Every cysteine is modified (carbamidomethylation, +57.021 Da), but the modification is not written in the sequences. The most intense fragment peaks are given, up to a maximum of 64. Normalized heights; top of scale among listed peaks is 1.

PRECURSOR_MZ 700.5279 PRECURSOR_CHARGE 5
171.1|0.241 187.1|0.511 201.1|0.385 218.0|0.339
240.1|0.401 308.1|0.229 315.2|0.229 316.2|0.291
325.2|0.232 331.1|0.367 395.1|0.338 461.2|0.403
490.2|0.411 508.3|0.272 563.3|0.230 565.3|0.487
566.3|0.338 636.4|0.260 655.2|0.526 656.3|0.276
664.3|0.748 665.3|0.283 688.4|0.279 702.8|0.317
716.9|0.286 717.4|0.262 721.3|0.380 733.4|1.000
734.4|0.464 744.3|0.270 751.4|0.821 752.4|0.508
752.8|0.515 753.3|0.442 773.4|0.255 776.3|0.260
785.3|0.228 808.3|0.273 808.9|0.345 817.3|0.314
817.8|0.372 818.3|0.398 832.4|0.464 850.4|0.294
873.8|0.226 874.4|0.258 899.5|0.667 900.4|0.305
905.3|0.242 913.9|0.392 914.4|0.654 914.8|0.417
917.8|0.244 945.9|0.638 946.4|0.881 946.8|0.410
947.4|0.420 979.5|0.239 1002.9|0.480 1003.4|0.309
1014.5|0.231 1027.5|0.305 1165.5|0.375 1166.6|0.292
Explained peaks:
mz,ion
461.2,y5
655.2,y7
899.5,y9
1027.5,y10
752.8,y15++
874.4,y17++
917.8,y18++
946.4,y19++
1002.9,y20++
171.1,b2
308.1,b3
395.1,b4
508.3,b5
565.3,b6
664.3,b7
751.4,b8
850.4,b9
979.5,b10
1165.5,b12
315.2,y3-H2O
316.2,y3-NH3
733.4,b8-H2O
832.4,b9-H2O
636.4,a7
490.2,b10++ or b5-H2O
656.3,y7 isotope
665.3,b7 isotope
734.4,b8-H2O isotope
752.4,b8 isotope
900.4,y9 isotope
1166.6,b12 isotope
Best hit: VAHSIGVSVEGELGCLGSLETGM[+15.9949]GDKEDGHGAEGK (0.99)
Monoisotopic mass: 3497.6039 Da
Explained intensity: 53%
Order taken from the database: V1-A2, G11-E12, L13-C15, L19-E20, T21-D25, E27-D28, G29-H30, G31-K35

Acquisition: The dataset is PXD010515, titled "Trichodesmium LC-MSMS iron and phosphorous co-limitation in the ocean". The biological source of the sample is Trichodesmium erythraeum IMS101. Recorded for this sample: strain: IMS101. The protease here was trypsin. Acquired on Orbitrap Fusion. Fragment masses are of low resolution, good to about 0.5 m/z.